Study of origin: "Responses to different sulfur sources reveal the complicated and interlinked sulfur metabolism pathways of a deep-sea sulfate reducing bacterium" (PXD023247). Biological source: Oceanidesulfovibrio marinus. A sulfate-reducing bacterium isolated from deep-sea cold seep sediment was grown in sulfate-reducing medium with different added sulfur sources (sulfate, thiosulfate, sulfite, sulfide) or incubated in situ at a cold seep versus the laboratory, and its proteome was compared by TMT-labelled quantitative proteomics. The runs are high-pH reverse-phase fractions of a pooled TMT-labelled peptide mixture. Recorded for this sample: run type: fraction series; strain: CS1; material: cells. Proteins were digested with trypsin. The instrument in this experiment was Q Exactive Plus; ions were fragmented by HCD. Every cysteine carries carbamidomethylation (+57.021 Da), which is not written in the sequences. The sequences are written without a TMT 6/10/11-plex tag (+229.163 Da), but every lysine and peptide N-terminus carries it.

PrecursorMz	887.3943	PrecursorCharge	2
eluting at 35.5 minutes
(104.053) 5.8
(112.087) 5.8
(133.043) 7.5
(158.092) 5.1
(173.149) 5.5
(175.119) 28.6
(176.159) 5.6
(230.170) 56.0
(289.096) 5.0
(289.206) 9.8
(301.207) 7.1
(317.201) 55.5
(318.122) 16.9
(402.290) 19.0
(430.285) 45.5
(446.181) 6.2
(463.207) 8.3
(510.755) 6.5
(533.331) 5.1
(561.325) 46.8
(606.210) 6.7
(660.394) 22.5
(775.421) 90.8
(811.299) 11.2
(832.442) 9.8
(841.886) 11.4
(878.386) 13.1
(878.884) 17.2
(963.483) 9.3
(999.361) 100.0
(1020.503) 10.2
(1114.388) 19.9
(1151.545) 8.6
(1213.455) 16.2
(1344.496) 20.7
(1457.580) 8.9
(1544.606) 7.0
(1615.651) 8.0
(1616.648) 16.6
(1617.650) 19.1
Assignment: SIMVDGMGMCGACR
Confidence: very strong, 99%
Formula: C66[13C]4H121N20[15N]O22S5 | Theoretical neutral mass: 1772.7703 Da | Backbone bonds with an ion: 11 of 13 | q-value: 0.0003 | From protein: Sulfide/dihydroorotate dehydrogenase-like FAD/NAD-binding protein (DQK91_19930, A0A6P1ZEJ7) | Species: Oceanidesulfovibrio marinus | Observed mass: 1772.774 Da | Residues the ladder does not order: G11-C13
Assignments:
ion	m/z
y1	175.119
y4	463.207
y7	811.299
y9	999.361
y10	1114.388
y11	1213.455
y12	1344.496
y13	1457.580
b1	317.201
b2	430.285
b3	561.325
b4	660.394
b5	775.421
b6	832.442
b7	963.483
b8	1020.503
b9	1151.545
y1-NH3	158.092
y2-NH3	318.122
y4-NH3	446.181
y5-NH3	606.210
a1	289.206
a2	402.290
a3	533.331
p-H2O++	878.386
p-NH3++	878.884
int CGA	289.096
immonium M	104.053
immonium R-NH3	112.087
immonium C(cam)	133.043
whole tag	230.170